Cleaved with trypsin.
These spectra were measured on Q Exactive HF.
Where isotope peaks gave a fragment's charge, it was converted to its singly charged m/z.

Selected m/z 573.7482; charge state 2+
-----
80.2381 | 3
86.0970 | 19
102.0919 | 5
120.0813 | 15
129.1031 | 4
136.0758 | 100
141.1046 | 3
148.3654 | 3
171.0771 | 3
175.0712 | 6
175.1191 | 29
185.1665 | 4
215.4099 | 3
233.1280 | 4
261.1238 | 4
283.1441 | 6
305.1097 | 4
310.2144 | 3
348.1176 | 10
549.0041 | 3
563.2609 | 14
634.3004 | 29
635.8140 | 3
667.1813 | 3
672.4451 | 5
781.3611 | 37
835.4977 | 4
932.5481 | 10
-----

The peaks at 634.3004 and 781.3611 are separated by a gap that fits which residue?
The spacing comes out at 147.0607. That corresponds to phenylalanine (F), residue mass 147.0684.

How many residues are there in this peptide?
9 residues in total.

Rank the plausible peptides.
DSYFAC(+57.02)LDR
Probability correct: 98%

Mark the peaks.
| m/z | ion |
|---|---|
| 136.0758 | immonium Y |
| 781.3611 | y6 |
| 634.3004 | y5 |
| 175.1191 | y1 |
| 86.0970 | immonium L/I |
| 120.0813 | immonium F |
| 563.2609 | y4 |
| 348.1176 | b3-H2O |
| 175.0712 | a2 |

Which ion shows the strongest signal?
The ion immonium Y accounts for m/z 136.0758: the immonium ion of tyrosine.